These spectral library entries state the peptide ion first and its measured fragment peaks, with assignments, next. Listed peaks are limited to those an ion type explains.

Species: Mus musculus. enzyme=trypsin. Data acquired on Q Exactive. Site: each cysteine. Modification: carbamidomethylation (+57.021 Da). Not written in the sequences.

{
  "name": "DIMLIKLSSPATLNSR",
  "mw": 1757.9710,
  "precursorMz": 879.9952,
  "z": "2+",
  "mz_array": [175.119, 201.123, 217.137, 229.118, 242.186, 245.132, 262.152, 358.217, 360.159, 376.195, 445.251, 473.244, 489.277, 558.332, 586.328, 587.334, 590.332, 643.880, 661.361, 700.417, 714.427, 741.394, 758.416, 765.936, 799.511, 809.495, 822.484, 827.510, 845.448, 870.985, 871.487, 932.480, 1001.564, 1027.554, 1045.564, 1155.651, 1156.636, 1173.660, 1269.726, 1286.743, 1399.823],
  "intensity_array": [3, 20, 6, 40, 10, 11, 2, 4, 100, 4, 6, 65, 3, 3, 13, 27, 1, 6, 3, 2, 1, 3, 35, 6, 1, 4, 1, 15, 31, 3, 5, 84, 1, 3, 87, 1, 5, 80, 2, 37, 8],
  "ann": ["y1", "a2", "internal-IM-CO", "b2", "internal-IK", "internal-IM", "y2", "internal-IML", "b3", "y3", "a4", "b4", "y4", "a5", "b5", "y11²⁺", "y5", "y12²⁺", "y6", "y13²⁺", "b6", "y7-NH3", "y7", "y14²⁺", "a7", "b7-H2O", "y15²⁺", "b7", "y8", "precursor-H2O²⁺", "precursor-NH3²⁺", "y9", "b9", "y10-H2O", "y10", "y11-H2O", "y11-NH3", "y11", "y12-NH3", "y12", "y13"]
}
Est. probability: 0.99

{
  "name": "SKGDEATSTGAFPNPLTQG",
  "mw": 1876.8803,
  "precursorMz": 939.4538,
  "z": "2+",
  "mz_array": [183.149, 184.108, 186.088, 187.071, 204.098, 211.145, 212.103, 216.135, 230.114, 288.120, 294.182, 305.146, 309.156, 312.192, 359.172, 388.183, 422.241, 440.251, 489.231, 497.270, 515.283, 517.225, 523.290, 588.265, 651.343, 671.296, 673.309, 689.311, 726.377, 730.833, 731.335, 776.344, 859.375, 873.444, 877.396, 934.416, 977.453, 987.444, 1005.448, 1124.519, 1134.505, 1152.518, 1335.624, 1363.613, 1573.750],
  "intensity_array": [18, 4, 21, 23, 23, 15, 53, 4, 43, 11, 20, 41, 9, 26, 3, 3, 20, 13, 3, 20, 78, 4, 8, 18, 9, 6, 7, 17, 41, 7, 8, 11, 7, 19, 13, 7, 7, 12, 37, 10, 20, 100, 7, 73, 17],
  "ann": ["internal-PL-CO", "internal-PN-CO", "y2-H2O", "y2-NH3", "y2", "internal-PL", "internal-PN", "b2", "internal-TQ", "y3-NH3", "internal-PLT-H2O", "y3", "internal-PNP", "internal-PLT", "internal-FPN", "b4", "internal-PNPL", "internal-PLTQ", "a5", "y5-H2O", "y5", "b5", "internal-PNPLT", "b6", "internal-PNPLTQ", "b7-H2O", "b14-H2O²⁺", "b7", "y7", "b15²⁺", "b15²⁺ isotope", "b8", "b9-H2O", "y8", "b9", "b10", "a11", "b11-H2O", "b11", "a12", "b12-H2O", "b12", "a14", "b14", "b16"]
}
Est. probability: 0.99

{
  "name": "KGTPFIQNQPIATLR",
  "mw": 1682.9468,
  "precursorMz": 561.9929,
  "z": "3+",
  "mz_array": [120.081, 175.120, 270.145, 287.172, 335.715, 389.251, 391.235, 460.289, 513.282, 531.292, 573.373, 626.370, 644.378, 670.425, 772.442, 781.457, 912.528],
  "intensity_array": [13, 19, 8, 8, 9, 7, 20, 35, 7, 27, 20, 8, 22, 100, 13, 6, 8],
  "ann": ["imm. F", "y1", "b3-NH3", "b3", "y6²⁺", "y3", "y7-NH3²⁺", "y4", "b5-H2O", "b5", "y5", "b6-H2O", "b6", "y6", "b7", "y7-NH3", "y8"]
}
Est. probability: 0.99